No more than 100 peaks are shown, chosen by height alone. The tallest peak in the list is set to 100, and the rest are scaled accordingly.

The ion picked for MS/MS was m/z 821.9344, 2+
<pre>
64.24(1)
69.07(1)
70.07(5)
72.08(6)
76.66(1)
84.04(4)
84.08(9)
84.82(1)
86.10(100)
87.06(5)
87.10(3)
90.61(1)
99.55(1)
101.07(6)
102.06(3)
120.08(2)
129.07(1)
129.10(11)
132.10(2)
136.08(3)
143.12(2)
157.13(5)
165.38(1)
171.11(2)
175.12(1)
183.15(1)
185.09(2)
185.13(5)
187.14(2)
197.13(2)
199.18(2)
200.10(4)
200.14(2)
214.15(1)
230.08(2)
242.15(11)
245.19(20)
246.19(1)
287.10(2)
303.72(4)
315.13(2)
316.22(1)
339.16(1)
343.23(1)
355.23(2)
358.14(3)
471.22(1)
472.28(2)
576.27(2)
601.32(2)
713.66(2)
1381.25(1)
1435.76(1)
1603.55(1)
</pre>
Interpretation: KTLEEAQAGDNIGALL
Chance of being right: 0.80
Not ruled out: none in contention
Measured neutral mass: 1641.854 Da
What each peak is: 84.04 E-H2O immonium, 84.08 K-NH3 immonium, 86.10 L/I immonium, 87.06 N immonium, 87.10 L/I immonium 13C, 101.07 Q immonium, 102.06 E immonium, 129.07 internal AG, 132.10 y1+, 143.12 internal IG-CO, 157.13 internal AL-CO, 171.11 internal IG, 185.13 internal AL, 200.10 internal AQ, 230.08 internal DN, 242.15 internal IGA, 245.19 y2+, 246.19 y2+ 13C, 287.10 internal GDN, 316.22 y3+, 343.23 b3+, 355.23 y4-H2O+, 358.14 internal AGDN, 472.28 b4+, 601.32 b5+

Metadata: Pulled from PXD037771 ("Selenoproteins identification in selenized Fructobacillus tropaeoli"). In terms of species, the sample is from Fructobacillus tropaeoli. Conditions of this sample: strain: CRL 2034; material: cell-free extract; medium: MRSf; time: 24 h growth; extract: size-exclusion chromatography selenium peak fraction, trypsin digest. Protease used: trypsin. Measured on Q Exactive HF (HCD).